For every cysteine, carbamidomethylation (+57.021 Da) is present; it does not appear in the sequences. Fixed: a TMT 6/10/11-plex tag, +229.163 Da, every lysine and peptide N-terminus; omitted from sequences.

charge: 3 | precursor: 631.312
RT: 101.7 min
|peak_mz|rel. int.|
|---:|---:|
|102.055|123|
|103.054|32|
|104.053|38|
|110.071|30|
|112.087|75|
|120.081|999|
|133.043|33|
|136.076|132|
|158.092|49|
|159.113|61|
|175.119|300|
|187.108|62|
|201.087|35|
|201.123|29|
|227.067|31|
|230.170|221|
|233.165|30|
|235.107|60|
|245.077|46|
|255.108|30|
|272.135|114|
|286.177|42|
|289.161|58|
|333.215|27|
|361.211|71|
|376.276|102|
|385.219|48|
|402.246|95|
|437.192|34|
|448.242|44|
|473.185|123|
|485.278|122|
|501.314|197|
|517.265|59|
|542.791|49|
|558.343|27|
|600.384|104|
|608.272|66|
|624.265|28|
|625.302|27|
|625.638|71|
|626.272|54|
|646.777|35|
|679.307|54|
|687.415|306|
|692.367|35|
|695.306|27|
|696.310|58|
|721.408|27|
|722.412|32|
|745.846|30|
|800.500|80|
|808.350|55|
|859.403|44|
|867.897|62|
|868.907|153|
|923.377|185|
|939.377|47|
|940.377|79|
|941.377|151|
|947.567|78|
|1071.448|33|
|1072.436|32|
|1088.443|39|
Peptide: MSCAEDFLSVVLNR with a sodium ion in place of a proton (+21.982 Da) (unlocalised)
Conf.: 90%
Organism: Canis lupus
Precursor neutral mass: 1890.914 Da
Peaks accounted for:
- 102.06: imm(E)
- 104.05: imm(M)
- 112.09: imm(R-NH3)
- 120.08: imm(F)
- 133.04: imm(C(cam))
- 158.09: y1-NH3
- 159.11: internal-SV-CO
- 175.12: y1
- 187.11: internal-SV
- 201.09: internal-AE
- 201.12: internal-LS
- 230.17: cleaved tag
- 272.14: y2-NH3
- 286.18: internal-SVV
- 289.16: y2
- 333.22: a1
- 361.21: b1
- 385.22: y3-NH3
- 402.25: y3
- 448.24: b2
- 501.31: y4
- 542.79: y9^2
- 600.38: y5
- 608.27: b3
- 625.30: p-H2O^3
- 625.64: p-NH3^3
- 679.31: b4
- 687.42: y6
- 800.50: y7
- 808.35: b5
- 947.57: y8

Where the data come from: The biological source of the sample is Canis lupus. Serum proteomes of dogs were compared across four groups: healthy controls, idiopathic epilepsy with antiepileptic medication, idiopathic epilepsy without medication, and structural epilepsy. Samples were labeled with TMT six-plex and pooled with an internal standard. Peptides were produced with trypsin as the protease. MS/MS acquired on Q Exactive.